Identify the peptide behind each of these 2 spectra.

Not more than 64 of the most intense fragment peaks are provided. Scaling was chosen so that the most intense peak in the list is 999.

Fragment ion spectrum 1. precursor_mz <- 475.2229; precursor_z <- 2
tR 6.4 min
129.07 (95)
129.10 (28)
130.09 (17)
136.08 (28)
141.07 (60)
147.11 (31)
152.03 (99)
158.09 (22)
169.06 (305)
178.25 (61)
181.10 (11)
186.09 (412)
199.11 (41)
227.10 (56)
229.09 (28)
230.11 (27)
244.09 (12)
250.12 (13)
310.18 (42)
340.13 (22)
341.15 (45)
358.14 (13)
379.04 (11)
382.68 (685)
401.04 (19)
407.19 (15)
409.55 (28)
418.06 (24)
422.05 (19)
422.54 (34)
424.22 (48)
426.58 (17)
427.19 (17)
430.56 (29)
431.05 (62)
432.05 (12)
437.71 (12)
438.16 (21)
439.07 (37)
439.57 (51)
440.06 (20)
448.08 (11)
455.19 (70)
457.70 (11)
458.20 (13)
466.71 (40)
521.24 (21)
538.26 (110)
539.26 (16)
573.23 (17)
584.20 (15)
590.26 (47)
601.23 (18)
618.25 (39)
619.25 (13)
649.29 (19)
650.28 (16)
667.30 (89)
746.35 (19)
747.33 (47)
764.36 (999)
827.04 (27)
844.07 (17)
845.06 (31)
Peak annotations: y_1 147.11; y_2 310.18; y_3 424.22; y_4 538.26; y_5 667.30; y_6 764.36; y_6++ 382.68; b_2 186.09; y_1-H2O 129.10; y_1-NH3 130.09; y_3-NH3 407.19; y_4-NH3 521.24; y_5-H2O 649.29; y_5-NH3 650.28; y_6-H2O 746.35; y_6-NH3 747.33; y_7-H2O++ 437.71; b_2-NH3 169.06; a_2 158.09; p-NH3++ 466.71; int(PE-CO) 199.11; int(PE) 227.10; int(NN) 229.09; int(EN) 244.09; int(ENN-H2O) 340.13; int(PEN) 341.15; int(ENN) 358.14; int(PENN) 455.19; int(PENNY) 618.25; imm(Y) 136.08
Putative peptide: GQPENNYK
Confidence: 0.99
Intensity explained: 77%; Precursor neutral mass: 948.431 Da

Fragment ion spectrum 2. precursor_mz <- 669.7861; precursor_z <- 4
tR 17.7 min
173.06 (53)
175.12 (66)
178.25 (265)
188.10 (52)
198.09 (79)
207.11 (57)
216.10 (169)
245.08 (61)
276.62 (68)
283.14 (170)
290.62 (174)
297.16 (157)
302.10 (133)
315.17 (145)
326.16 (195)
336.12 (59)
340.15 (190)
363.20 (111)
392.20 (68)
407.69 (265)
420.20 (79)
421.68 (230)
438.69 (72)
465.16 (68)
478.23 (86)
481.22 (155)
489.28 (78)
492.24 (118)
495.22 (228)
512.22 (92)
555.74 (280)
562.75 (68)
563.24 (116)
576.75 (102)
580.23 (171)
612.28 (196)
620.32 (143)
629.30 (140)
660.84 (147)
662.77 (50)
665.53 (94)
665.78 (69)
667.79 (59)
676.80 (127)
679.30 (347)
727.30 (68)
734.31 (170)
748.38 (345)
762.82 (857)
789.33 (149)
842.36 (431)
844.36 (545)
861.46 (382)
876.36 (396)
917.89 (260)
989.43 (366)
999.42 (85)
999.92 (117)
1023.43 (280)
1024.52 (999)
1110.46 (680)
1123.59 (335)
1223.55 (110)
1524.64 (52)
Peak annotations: y_1 175.12; y_3 363.20; y_4 492.24; y_5 629.30; y_6 789.33; y_7 876.36; y_7++ 438.69; y_8 1023.43; y_8++ 512.22; y_9 1110.46; y_9++ 555.74; y_10 1223.55; y_10++ 612.28; y_11++ 676.80; y_12++ 734.31; y_13 1524.64; y_13++ 762.82; y_14++ 844.36; y_14+++ 563.24; y_15++ 917.89; y_16++ 999.42; b_3 283.14; b_4 420.20; b_5 580.23; b_5++ 290.62; b_6 679.30; b_6++ 340.15; b_7 842.36; b_7++ 421.68; b_8 989.43; b_8++ 495.22; b_9++ 576.75; b_11++ 662.77; b_12++ 727.30; y_11-H2O++ 667.79; a_4 392.20; p-NH3++++ 665.53; int(GD) 173.06; int(DE) 245.08; int(GDE) 302.10; int(YGD) 336.12; int(YGDE) 465.16; p-NH3++++ M+1 665.78; y_16++ M+1 999.92
Putative peptide: PANHC[+57.0215]VYFYGDEISFSC[+57.0215]HETSR
Confidence: 0.99
Intensity explained: 66%; Taxon: Homo sapiens; Precursor neutral mass: 2675.115 Da

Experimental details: Taxonomy: Homo sapiens. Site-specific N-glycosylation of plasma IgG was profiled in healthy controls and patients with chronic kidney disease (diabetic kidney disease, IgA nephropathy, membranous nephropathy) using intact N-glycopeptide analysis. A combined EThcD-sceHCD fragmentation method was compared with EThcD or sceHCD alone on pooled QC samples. Proteins were cut into peptides with trypsin. Spectra were acquired by HCD fragmentation; the instrument was Orbitrap Fusion Lumos.